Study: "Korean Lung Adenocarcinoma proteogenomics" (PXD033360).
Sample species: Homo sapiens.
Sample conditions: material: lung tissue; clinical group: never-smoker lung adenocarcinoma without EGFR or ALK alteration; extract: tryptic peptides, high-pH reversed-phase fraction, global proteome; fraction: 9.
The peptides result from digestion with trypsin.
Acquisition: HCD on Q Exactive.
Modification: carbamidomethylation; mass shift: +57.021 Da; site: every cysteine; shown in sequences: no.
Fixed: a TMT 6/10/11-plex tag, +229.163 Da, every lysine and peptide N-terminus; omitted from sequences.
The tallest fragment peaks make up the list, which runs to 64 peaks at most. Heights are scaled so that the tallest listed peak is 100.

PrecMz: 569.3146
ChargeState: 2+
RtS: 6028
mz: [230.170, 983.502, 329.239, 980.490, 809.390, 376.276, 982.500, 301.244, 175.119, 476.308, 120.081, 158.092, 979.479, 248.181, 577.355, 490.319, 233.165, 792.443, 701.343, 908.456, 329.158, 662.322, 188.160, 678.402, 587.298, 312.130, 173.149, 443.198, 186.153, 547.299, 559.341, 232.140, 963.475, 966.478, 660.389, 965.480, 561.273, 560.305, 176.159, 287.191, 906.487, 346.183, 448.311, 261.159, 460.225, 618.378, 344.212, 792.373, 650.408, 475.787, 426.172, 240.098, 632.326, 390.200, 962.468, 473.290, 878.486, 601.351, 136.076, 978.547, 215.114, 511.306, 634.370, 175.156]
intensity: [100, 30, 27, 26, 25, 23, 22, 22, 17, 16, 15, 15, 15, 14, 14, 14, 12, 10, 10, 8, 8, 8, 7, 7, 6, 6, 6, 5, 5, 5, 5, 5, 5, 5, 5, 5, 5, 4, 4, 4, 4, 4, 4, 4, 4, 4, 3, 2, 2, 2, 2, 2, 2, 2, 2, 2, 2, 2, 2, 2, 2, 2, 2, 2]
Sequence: VFTTNNGR
Estimated confidence: confident
PTMs: only the fixed ones
Formula: C46[13C]4H81N14[15N]O15
Theoretical neutral mass: 1136.6141 Da
Error: +0.5 ppm
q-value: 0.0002
Organism: Homo sapiens
Neutral mass: 1136.615 Da
Order not fixed by the main ion series: none
Annotated peaks:
Imm-F	120.08
y1-NH3	158.09
y1	175.12
y2-NH3	215.11
cleaved tag	230.17
y2	232.14
a1	301.24
y3-NH3	329.16
b1	329.24
y3	346.18
y4-NH3	443.20
a2	448.31
y4	460.23
b2	476.31
b3-H2O	559.34
p-H2O^2+	560.31
y5	561.27
b3	577.36
a4	650.41
b4-H2O	660.39
y6	662.32
b4	678.40
b5	792.44
y7	809.39
b6	906.49